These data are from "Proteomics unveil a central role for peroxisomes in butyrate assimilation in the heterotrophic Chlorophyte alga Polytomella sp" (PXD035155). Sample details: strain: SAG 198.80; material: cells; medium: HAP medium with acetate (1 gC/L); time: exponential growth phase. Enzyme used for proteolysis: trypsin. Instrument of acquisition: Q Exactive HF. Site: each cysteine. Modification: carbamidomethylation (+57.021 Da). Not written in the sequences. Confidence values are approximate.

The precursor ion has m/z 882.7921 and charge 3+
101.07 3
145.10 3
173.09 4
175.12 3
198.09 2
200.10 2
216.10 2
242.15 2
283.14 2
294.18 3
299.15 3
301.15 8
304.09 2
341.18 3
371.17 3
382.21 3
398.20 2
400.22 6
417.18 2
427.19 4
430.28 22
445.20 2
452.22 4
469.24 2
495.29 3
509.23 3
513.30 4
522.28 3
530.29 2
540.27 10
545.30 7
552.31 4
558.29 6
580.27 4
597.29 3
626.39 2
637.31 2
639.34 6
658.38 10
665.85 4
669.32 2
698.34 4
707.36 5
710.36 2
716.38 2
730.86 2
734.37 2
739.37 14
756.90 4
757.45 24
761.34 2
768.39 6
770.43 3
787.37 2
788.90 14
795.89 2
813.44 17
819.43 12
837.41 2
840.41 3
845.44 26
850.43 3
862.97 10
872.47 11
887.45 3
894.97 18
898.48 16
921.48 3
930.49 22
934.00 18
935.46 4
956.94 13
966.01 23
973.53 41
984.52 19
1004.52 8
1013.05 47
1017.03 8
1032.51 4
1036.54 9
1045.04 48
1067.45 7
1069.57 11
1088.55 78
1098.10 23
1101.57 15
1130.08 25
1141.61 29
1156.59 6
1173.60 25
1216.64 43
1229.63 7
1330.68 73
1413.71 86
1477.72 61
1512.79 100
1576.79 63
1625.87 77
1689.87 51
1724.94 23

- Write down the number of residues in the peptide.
  26 residues long.

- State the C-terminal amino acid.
  The residue is arginine (R).

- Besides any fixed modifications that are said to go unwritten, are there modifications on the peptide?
  Yes. To be listed: oxidation on M14.

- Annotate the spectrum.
  - y1 +R, 175.12
- y4 +AIA, 430.28
- y5 +D, 545.30
- y6 +I, 658.38
- y7 +V, 757.45
- y8 +D, 872.47
- y9 +T, 973.53
- y10 +D, 1088.55
- y11 +K, 1216.64
- y12 +N, 1330.68
- y12++, 665.85
- y13 +M[+15.9949], 1477.72
- y13++, 739.37
- y14 +V, 1576.79
- y14++, 788.90
- y15 +I, 1689.87
- y15++, 845.44
- y16++ +V, 894.97
- y17++ +A, 930.49
- y18++ +A, 966.01
- y20++ +GT, 1045.04
- y21++ +L, 1101.57
- y22++ +G, 1130.08
- y23++ +S, 1173.60
- b2 +TA, 173.09
- b3 +Q, 301.15
- b5 +SG, 445.20
- b6 +L, 558.29
- b17++, 837.41
- y13-CH4SO++, 707.36
- y13-NH3++, 730.86
- y14-CH4SO, 1512.79
- y14-CH4SO++, 756.90
- y15-CH4SO, 1625.87
- y15-CH4SO++, 813.44
- y16-CH4SO, 1724.94
- y16-CH4SO++, 862.97
- y17-H2O++, 921.48
- y20-CH4SO++, 1013.05
- y20-NH3++, 1036.54
- y23-CH4SO++, 1141.61
- b3-H2O, 283.14
- b5-H2O, 427.19
- b6-H2O, 540.27
- b7-H2O, 597.29
- b8-H2O, 698.34
- b10-H2O, 840.41
- b15-NH3, 1413.71
- a2, 145.10
- a6, 530.29
- internal-QS-H2O, 198.09
- internal-AQ, 200.10
- internal-QS, 216.10
- internal-AAV, 242.15
- Imm-Q, 101.07

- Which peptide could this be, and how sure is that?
  TAQSGLGTAAVIVM[+15.9949]NKDTDVIDAIAR
Confidence in the match: 99%